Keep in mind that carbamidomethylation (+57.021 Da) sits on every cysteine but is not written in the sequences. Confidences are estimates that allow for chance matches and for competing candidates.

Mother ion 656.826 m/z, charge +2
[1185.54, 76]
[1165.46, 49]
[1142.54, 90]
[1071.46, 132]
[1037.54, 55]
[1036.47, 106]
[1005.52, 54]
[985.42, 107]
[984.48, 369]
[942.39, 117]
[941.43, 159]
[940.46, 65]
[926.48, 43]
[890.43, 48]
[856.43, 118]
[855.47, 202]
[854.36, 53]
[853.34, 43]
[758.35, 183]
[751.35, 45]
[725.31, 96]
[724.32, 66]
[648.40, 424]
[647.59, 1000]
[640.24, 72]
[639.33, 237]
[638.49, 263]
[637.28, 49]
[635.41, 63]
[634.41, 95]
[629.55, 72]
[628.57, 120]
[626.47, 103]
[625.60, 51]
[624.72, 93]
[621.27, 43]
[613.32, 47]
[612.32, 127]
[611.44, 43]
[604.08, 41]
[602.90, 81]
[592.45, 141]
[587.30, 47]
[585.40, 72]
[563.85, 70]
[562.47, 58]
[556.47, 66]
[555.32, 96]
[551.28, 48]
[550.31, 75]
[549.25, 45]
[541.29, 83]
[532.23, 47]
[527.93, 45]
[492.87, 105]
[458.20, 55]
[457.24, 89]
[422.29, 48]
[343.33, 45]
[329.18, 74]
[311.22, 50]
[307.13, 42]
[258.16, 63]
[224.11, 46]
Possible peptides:
* (+42.01)-KASPEPEGEAAGK - 40%
Annotated peaks:
| m/z | ion |
|---|---|
| 647.59 | precursor-18^2+ |
| 984.48 | y10 |
| 758.35 | y8 |
| 1071.46 | y11 |
| 985.42 | y10 iso1 |
| 492.87 | y10^2+ |
| 555.32 | b5 |
| 634.41 | b6-18 |
| 1142.54 | y12 |
| 457.24 | y5-18 |
| 258.16 | y3-17 |
| 311.22 | b3-18 |
| 532.23 | y6 |
| 224.11 | b2-18 |

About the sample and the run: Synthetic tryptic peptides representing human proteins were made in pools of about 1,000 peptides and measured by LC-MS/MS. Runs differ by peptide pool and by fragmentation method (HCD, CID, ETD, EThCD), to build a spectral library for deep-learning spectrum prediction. Conditions of this sample: run type: standard; material: synthetic tryptic peptide pool. Note that the data were acquired on Orbitrap Fusion ETD with CID fragmentation. Fragments were measured at unit resolution, so match them within 0.5 m/z. No biological sample was used; the peptides were synthesised.